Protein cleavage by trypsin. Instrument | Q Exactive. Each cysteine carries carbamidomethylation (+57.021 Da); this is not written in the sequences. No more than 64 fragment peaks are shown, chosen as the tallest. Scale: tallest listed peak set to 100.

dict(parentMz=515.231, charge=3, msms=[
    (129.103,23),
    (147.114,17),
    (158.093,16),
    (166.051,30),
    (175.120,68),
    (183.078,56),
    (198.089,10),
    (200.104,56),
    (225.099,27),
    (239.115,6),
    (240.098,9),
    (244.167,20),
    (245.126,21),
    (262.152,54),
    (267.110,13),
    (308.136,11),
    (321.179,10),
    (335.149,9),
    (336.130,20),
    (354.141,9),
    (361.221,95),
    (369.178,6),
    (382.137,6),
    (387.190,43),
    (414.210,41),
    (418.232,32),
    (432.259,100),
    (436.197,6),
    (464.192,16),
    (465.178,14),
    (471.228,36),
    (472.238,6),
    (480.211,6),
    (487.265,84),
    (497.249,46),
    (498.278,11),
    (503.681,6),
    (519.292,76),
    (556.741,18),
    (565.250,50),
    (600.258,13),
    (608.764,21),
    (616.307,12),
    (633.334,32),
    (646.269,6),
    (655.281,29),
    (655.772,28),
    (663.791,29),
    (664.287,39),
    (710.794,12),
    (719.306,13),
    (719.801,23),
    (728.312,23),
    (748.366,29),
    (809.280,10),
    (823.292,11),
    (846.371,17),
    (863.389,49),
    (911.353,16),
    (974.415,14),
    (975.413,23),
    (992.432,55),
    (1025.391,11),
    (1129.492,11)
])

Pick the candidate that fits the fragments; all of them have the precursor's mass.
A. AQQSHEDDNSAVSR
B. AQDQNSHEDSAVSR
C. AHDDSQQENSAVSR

Option A. b and y ions matched: 15 for A, 7 for B and 8 for C.

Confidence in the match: 99%
What each peak is: y(1)-NH3 158.093, y(1) 175.120, b(2)-NH3 183.078, b(2) 200.104, int(SH) 225.099, int(HE-CO) 239.115, y(2)-NH3 245.126, y(2) 262.152, int(HE) 267.110, int(SHE-H2O) 336.130, int(SHE) 354.141, y(3) 361.221, int(HED) 382.137, y(4) 432.259, y(5) 519.292, y(10)-NH3++ 556.741, y(10)++ 565.250, y(11)-NH3++ 600.258, y(11)++ 608.764, y(6)-NH3 616.307, y(6) 633.334, y(12)-H2O++ 663.791, y(12)-NH3++ 664.287, y(13)-NH3++ 728.312, y(7) 748.366, y(8) 863.389, b(8) 911.353, y(9)-H2O 974.415, y(9)-NH3 975.413, y(9) 992.432, b(9) 1025.391, y(10) 1129.492